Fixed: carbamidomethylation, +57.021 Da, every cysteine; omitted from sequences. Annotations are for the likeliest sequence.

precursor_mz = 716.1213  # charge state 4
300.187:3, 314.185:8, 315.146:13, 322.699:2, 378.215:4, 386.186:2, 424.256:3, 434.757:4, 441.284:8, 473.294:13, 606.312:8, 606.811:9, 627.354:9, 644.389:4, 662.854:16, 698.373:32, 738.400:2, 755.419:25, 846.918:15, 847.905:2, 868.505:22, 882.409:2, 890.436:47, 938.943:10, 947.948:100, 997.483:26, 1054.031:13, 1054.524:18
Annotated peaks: b5^2+ at 314.185, internal QW at 315.146, b6^2+ at 378.215, internal AQW at 386.186, b4-NH3 at 424.256, b7^2+ at 434.757, b4 at 441.284, y4 at 473.294, y10^2+ at 606.312, y10^2+ iso1 at 606.811, b5 at 627.354, y11^2+ at 662.854, y12^2+ at 698.373, b6-NH3 at 738.400, b6 at 755.419, y15^2+ at 846.918, b7 at 868.505, y16^2+ at 890.436, y17-H2O^2+ at 938.943, y17^2+ at 947.948, y18^2+ at 997.483, y19^2+ at 1054.031, y19^2+ iso1 at 1054.524
Rank 1: KIAQWQLVDSN(-nh3)AEALSFFELDAARR
Certainty: about even, 40%
Precursor neutral mass: 2860.456 Da

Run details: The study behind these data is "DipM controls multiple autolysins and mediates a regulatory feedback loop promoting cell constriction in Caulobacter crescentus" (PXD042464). Material from Caulobacter vibrioides was analysed. Experimental condition: strain: NA1000 derivative; material: cells; extract: anti-FLAG co-immunoprecipitation after formaldehyde crosslinking. enzyme=trypsin. Instrument = Q Exactive Plus; fragmentation = HCD.